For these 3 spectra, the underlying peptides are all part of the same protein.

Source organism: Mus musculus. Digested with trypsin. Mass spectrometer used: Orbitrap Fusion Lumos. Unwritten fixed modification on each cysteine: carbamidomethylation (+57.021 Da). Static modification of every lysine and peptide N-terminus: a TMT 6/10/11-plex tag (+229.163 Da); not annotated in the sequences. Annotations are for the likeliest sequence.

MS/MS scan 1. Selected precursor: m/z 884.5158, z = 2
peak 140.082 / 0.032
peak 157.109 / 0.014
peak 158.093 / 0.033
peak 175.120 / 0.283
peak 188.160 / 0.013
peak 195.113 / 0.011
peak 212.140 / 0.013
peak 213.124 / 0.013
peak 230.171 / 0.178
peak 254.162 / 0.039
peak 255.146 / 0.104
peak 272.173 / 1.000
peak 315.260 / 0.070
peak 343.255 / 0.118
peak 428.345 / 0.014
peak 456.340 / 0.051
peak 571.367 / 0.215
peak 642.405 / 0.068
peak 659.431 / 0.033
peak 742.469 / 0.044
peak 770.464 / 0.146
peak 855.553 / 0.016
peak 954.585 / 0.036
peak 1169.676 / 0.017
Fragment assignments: 175.120 y1 | 272.173 y2 | 343.255 b1 | 456.340 b2 | 571.367 b3 | 642.405 b4 | 770.464 b5 | 954.585 b7 | 1169.676 b10 | 157.109 y1-H2O | 158.093 y1-NH3 | 254.162 y2-H2O | 255.146 y2-NH3 | 315.260 a1 | 428.345 a2 | 742.469 a5 | 230.171 intact tag
Candidate: LLDAQLATGGIVDPR (confidence 0.99)

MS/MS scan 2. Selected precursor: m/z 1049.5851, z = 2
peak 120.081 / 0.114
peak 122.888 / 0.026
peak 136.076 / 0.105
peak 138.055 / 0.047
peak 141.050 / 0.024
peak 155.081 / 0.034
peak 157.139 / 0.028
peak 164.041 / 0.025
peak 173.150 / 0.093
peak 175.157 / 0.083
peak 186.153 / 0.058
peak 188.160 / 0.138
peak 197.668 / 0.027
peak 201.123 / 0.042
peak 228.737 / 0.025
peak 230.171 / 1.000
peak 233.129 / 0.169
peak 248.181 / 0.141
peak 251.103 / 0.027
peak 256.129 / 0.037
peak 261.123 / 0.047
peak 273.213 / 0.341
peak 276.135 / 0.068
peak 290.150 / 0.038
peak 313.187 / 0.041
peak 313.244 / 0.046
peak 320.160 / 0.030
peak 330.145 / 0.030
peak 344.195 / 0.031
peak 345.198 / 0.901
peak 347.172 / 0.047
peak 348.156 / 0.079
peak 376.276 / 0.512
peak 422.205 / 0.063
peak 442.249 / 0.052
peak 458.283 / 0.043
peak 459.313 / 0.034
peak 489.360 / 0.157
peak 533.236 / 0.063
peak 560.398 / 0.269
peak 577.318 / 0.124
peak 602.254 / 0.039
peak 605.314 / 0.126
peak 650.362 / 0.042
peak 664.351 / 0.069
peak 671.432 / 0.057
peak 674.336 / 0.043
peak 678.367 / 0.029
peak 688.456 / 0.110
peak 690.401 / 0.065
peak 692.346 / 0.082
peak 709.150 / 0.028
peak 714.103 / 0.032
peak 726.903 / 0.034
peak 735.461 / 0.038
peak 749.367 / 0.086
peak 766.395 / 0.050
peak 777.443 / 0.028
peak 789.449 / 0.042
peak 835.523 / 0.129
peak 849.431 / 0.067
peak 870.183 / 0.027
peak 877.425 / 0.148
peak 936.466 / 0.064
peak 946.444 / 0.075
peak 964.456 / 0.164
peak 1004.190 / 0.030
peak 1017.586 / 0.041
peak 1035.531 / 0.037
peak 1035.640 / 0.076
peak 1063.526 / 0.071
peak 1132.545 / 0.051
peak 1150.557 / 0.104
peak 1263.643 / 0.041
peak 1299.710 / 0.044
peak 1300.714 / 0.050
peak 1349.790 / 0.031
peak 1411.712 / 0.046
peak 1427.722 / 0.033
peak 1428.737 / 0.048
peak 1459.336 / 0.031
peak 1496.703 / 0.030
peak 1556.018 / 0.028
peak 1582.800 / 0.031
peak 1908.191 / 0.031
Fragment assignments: 376.276 y1 | 489.360 y2 | 560.398 y3 | 688.456 y4 | 835.523 y5 | 1035.640 y7 | 1349.790 y10 | 345.198 b1 | 442.249 b2 | 605.314 b3 | 692.346 b4 | 749.367 b5 | 877.425 b6 | 964.456 b7 | 1063.526 b8 | 1150.557 b9 | 1263.643 b10 | 671.432 y4-NH3 | 674.336 b4-H2O | 946.444 b7-H2O | 1132.545 b9-H2O | 577.318 a3 | 664.351 a4 | 849.431 a6 | 936.466 a7 | 1035.531 a8 | 201.123 internal SL | 233.129 internal PY-CO | 251.103 internal YS | 261.123 internal PY | 276.135 internal FQ | 313.187 internal QAL | 330.145 internal PYS-H2O | 347.172 internal FQA | 348.156 internal PYS | 533.236 internal PYSGQ | 120.081 imm F | 136.076 imm Y | 230.171 intact tag
Candidate: DPYSGQSVSLFQALK (confidence 0.99)

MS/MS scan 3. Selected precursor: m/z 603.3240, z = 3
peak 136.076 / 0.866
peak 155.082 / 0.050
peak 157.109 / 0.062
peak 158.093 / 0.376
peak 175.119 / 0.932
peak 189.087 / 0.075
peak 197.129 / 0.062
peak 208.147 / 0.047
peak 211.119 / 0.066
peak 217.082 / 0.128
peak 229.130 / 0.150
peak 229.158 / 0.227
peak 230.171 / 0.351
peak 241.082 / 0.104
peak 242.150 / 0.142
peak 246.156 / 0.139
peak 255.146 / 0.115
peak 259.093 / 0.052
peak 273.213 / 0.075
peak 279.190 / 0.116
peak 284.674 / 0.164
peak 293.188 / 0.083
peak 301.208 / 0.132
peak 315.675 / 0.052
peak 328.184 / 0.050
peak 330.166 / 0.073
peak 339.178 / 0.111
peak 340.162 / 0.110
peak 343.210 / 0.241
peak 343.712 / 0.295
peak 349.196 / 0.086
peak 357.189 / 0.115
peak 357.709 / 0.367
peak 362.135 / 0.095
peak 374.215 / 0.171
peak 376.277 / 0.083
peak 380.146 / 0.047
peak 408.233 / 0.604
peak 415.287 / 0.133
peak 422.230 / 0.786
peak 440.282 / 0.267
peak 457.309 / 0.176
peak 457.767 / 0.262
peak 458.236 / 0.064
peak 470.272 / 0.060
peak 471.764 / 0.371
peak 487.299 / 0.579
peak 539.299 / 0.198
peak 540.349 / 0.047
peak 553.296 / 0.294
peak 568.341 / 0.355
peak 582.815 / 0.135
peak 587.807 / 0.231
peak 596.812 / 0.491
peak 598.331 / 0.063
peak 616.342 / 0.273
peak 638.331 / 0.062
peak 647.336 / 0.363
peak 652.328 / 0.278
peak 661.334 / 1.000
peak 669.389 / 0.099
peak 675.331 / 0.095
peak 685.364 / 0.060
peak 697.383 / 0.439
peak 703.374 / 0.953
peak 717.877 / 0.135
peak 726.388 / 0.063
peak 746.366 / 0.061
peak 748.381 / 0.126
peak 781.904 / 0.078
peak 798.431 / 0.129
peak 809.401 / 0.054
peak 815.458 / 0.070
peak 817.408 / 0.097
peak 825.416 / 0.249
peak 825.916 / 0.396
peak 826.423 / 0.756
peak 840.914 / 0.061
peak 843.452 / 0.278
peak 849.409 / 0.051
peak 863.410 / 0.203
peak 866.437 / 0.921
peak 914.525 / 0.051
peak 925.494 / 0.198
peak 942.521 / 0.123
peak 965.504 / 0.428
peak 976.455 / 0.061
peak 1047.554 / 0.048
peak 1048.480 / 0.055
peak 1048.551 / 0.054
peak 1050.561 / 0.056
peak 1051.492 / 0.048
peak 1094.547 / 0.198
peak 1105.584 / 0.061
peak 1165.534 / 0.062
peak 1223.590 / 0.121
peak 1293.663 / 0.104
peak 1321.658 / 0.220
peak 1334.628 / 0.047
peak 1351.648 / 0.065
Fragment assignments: 175.119 y1 | 246.156 y2 | 374.215 y3 | 487.299 y4 | 616.342 y5 | 703.374 y6 | 866.437 y7 | 965.504 y8 | 1094.547 y9 | 1223.590 y10 | 1351.648 y11 | 301.208 b1 | 457.309 b2 | 229.158 b2++ | 293.188 b3++ | 357.709 b4++ | 843.452 b5 | 422.230 b5++ | 942.521 b6 | 471.764 b6++ | 1105.584 b7 | 553.296 b7++ | 596.812 b8++ | 1321.658 b9 | 661.334 b9++ | 717.877 b10++ | 781.904 b11++ | 157.109 y1-H2O | 158.093 y1-NH3 | 229.130 y2-NH3 | 357.189 y3-NH3 | 470.272 y4-NH3 | 598.331 y5-H2O | 685.364 y6-H2O | 849.409 y7-NH3 | 1334.628 y11-NH3 | 440.282 b2-NH3 | 568.341 b3-NH3 | 284.674 b3-NH3++ | 697.383 b4-NH3 | 349.196 b4-NH3++ | 826.423 b5-NH3 | 925.494 b6-NH3 | 587.807 b8-H2O++ | 652.328 b9-H2O++ | 273.213 a1 | 815.458 a5 | 914.525 a6 | 1293.663 a9 | 189.087 internal SE-CO | 217.082 internal SE | 241.082 internal EE-H2O | 242.150 internal LQ | 259.093 internal EE | 330.166 internal SEL | 362.135 internal YSE-H2O | 380.146 internal YSE | 136.076 imm Y | 230.171 intact tag
Candidate: ARQEEVYSELQAR (confidence 0.99)

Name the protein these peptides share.
Plectin (Plec, Q9QXS1).